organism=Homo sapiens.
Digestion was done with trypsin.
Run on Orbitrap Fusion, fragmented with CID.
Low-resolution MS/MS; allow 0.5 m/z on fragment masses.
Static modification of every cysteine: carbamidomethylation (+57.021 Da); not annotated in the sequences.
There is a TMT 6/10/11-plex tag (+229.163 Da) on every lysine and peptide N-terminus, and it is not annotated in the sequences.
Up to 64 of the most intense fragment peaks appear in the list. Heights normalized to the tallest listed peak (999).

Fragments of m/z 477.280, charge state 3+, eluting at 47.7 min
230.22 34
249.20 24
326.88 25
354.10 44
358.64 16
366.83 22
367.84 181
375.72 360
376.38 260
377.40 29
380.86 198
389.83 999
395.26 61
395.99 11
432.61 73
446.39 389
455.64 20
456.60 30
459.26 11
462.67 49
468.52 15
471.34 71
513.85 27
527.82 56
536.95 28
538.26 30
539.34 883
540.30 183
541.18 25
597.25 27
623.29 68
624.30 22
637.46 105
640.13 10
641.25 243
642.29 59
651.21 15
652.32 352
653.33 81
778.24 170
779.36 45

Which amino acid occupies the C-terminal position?
K, that is, lysine.

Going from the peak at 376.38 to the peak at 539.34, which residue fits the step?
Delta = 162.96; match: tyrosine (Y) (residue mass 163.06).

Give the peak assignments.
[(376.38, "y1 +K"), (539.34, "y2 +Y"), (652.32, "y3 +L"), (395.26, "y4^2 +H"), (641.25, "b3 +FYT"), (778.24, "b4 +H"), (389.83, "b4^2"), (446.39, "b5^2 +L"), (623.29, "b3-H2O"), (380.86, "b4-H2O^2"), (377.40, "y1+i"), (624.30, "b3-H2O+i"), (642.29, "b3+i"), (653.33, "y3+i"), (779.36, "b4+i")]

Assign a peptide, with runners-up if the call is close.
FYTHLYK [99%]

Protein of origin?
Nucleolar complex protein 3 homolog (NOC3L, Q8WTT2), residues 580 to 586.

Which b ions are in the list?
b3, b4 and b5.